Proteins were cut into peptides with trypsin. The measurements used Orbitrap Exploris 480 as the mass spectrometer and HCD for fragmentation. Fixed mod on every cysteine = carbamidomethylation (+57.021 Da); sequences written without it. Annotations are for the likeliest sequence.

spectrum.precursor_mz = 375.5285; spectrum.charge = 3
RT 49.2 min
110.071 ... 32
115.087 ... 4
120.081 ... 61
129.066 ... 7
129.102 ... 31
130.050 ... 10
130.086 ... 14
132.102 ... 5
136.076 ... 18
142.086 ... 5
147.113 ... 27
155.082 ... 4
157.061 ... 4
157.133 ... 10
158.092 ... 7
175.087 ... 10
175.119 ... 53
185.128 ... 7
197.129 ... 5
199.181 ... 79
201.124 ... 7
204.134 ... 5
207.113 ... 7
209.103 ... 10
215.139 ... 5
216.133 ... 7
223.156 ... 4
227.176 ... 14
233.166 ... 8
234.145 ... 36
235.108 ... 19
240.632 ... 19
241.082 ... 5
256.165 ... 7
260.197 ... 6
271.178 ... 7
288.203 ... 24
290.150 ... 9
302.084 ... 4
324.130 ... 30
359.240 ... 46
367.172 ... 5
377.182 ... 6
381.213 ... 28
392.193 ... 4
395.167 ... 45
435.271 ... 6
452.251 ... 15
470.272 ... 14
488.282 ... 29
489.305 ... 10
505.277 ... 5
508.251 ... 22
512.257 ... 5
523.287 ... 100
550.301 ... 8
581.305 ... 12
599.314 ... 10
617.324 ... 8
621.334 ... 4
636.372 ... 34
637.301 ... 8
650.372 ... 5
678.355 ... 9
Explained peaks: 110.071 (imm. H) | 158.092 (y1-17) | 175.119 (y1) | 271.178 (y2-17) | 288.203 (y2) | 324.130 (b3) | 359.240 (y3) | 367.172 (a4) | 395.167 (b4) | 470.272 (y4-18) | 488.282 (y4) | 505.277 (y9(2+)) | 508.251 (b5) | 599.314 (y5-18) | 617.324 (y5)
Peptide call: DAHALEEAIR 99%
Modifications: none
Theoretical neutral mass: 1123.5622 Da
Precursor mass error: +1.3 ppm
Explained intensity: 32%
Residues whose order the peaks leave open: A2-H3